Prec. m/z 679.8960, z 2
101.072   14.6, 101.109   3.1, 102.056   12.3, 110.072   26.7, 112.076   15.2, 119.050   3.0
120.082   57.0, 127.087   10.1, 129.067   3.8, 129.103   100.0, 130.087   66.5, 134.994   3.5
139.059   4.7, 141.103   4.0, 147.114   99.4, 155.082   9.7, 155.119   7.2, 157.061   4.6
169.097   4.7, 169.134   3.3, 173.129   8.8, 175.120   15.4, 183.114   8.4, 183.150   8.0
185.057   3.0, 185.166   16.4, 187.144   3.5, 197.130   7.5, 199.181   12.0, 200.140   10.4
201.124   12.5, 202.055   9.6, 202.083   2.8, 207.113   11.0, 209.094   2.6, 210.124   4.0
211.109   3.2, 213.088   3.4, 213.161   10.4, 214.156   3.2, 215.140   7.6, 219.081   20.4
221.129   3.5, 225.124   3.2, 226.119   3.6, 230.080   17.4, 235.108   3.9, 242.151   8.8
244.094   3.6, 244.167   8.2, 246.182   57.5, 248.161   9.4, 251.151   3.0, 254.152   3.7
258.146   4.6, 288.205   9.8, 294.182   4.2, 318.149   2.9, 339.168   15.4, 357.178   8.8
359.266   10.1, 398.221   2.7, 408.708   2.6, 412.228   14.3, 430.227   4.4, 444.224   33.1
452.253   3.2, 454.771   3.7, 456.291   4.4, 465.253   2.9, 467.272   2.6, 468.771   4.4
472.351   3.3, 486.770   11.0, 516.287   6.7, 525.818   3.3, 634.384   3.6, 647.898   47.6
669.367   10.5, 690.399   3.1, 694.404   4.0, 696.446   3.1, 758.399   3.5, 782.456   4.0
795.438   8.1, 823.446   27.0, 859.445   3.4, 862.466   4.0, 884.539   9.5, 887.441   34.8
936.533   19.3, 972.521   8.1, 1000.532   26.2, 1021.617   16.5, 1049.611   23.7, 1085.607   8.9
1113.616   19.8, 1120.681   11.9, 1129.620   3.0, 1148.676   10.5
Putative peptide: AM(+15.99)VGRLNELLVK
Chance of being right: 0.99
Chemical formula: C59H107N17O17S; Backbone bonds with an ion: 7 of 11; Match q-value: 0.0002; Protein: Heat shock protein 75 kDa, mitochondrial (TRAP1, Q12931); Neutral mass: 1357.777 Da; Residues the ladder does not order: A1-M2, G4-N7
What each peak is: 147.11 = y1 | 246.18 = y2 | 359.27 = y3 | 472.35 = y4 | 219.08 = b2 | 318.15 = b3 | 758.40 = b7 | 887.44 = b8 | 444.22 = b8^2 | 1000.53 = b9 | 1113.62 = b10 | 129.10 = y1-H2O | 130.09 = y1-NH3 | 155.08 = b2-CH4SO | 254.15 = b3-CH4SO | 467.27 = b5-CH4SO | 694.40 = b7-CH4SO | 823.45 = b8-CH4SO | 936.53 = b9-CH4SO | 1049.61 = b10-CH4SO | 1148.68 = b11-CH4SO | 859.45 = a8 | 647.90 = p-CH4SO^2 | 339.17 = int LNE-H2O | 357.18 = int LNE | 101.11 = imm K | 102.06 = imm E

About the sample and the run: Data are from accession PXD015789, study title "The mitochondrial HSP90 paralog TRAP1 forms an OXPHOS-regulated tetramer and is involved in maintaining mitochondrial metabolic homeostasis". Material from Homo sapiens was analysed. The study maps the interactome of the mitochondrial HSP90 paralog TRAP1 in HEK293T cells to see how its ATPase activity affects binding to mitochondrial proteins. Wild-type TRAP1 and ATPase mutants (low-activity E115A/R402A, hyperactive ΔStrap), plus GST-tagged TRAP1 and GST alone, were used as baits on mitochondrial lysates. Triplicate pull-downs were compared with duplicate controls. HEK293T cells transfected with TRAP1 constructs; mitochondrial lysate immunoprecipitation; SDS-PAGE (4-12%), in-gel trypsin digestion of two fractions; nanoLC (UltiMate 3000, PicoFrit, 3-36% acetonitrile gradient) on Q Exactive. The sample: strain: HEK293T; material: mitochondrial lysate pull-down; treatment: bait: TRAP1 wild type. Digested with trypsin. The measurements used Q Exactive as the mass spectrometer and HCD for fragmentation.